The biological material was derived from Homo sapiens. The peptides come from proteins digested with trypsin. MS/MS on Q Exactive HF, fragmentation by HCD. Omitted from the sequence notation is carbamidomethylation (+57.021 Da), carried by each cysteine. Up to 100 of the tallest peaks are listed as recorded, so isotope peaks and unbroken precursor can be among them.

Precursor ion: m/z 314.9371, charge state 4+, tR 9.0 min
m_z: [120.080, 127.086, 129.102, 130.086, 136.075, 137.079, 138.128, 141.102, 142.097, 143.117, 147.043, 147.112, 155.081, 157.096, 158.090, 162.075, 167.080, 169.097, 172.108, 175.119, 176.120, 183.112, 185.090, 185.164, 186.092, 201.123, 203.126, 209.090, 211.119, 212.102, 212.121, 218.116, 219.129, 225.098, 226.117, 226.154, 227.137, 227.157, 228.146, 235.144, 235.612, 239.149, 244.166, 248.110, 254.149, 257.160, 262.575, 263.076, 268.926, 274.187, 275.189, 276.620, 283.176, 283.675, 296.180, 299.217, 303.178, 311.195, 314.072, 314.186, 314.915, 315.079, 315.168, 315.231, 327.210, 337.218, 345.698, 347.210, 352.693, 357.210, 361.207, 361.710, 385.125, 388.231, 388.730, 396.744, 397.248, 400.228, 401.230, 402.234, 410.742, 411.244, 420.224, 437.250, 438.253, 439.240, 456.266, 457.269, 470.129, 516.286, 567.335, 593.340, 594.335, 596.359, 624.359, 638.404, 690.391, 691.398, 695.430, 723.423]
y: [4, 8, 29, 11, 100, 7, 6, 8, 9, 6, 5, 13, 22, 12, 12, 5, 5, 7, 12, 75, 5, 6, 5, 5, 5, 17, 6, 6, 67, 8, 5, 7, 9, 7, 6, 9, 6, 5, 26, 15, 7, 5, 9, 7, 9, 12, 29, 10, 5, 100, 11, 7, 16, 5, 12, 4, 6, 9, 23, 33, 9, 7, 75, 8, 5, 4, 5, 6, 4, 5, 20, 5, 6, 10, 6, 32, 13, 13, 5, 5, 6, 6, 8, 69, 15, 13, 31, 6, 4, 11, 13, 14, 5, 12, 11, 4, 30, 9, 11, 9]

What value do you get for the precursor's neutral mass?
Subtract 1.00728 from the m/z and multiply the result by 4: 1255.719 Da.

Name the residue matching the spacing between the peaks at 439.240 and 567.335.
It works out to 128.095, which fits lysine (K) (residue mass 128.095).

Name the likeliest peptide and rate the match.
{"ARPNKPGVYVR": 0.99}

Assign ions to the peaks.
127.086 → internal PG-CO
129.102 → internal GV-CO
136.075 → imm(Y)
137.079 → imm(Y) isotope
155.081 → internal PG
157.096 → internal GV
158.090 → y1-NH3+
175.119 → y1+
176.120 → y1+ isotope
211.119 → b2-NH3+
212.102 → internal PN
212.121 → b2-NH3+ isotope
219.129 → y3++
226.154 → internal KP
228.146 → b2+
254.149 → internal PGV
257.160 → y2-NH3+
274.187 → y2+
275.189 → y2+ isotope
283.176 → internal KPG
345.698 → y6++
352.693 → b7-NH3++
361.207 → b7++
361.710 → b7++ isotope
410.742 → b8++
411.244 → a4+
420.224 → y3-NH3+
437.250 → y3+
438.253 → y3+ isotope
439.240 → b4+
567.335 → b5+
593.340 → y5+
690.391 → y6+
691.398 → y6+ isotope